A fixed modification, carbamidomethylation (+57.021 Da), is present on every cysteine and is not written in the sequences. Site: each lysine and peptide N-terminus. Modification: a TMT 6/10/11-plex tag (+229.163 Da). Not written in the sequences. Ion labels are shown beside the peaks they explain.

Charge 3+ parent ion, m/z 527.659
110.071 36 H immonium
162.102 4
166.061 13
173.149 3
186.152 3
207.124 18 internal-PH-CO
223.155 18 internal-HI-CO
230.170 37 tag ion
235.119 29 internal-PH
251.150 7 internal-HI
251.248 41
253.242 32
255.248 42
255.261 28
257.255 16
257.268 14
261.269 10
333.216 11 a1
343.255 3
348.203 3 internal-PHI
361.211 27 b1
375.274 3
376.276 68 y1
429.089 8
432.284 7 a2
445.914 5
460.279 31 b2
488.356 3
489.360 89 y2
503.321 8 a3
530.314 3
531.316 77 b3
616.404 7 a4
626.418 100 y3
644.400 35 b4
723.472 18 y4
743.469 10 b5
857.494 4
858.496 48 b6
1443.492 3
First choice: MVAIVDPHIK, 99%
Modifications: only the fixed ones | Molecular formula: C67[13C]8H127N15[15N]2O17S | Calculated mass: 1579.9526 Da | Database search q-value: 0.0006

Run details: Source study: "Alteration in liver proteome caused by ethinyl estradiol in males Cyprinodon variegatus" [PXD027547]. Species: Cyprinodon variegatus. Liver proteins extracted in urea/thiourea/CHAPS by sonication, acetone precipitated, trypsin digested, TMT10-plex labelled, pooled, high-pH reversed-phase fractionated into 8 fractions; nanoLC (EASY-nLC) ESI-MS/MS on LTQ Orbitrap Elite. Sample conditions: run type: fraction series; material: liver; sex: male; TMT mix: 5 ethinyl estradiol 100 ng/L pools and 5 solvent control (DMSO) pools; time: 7 days exposure. The protease used was trypsin. Note that the instrument was LTQ Orbitrap Elite.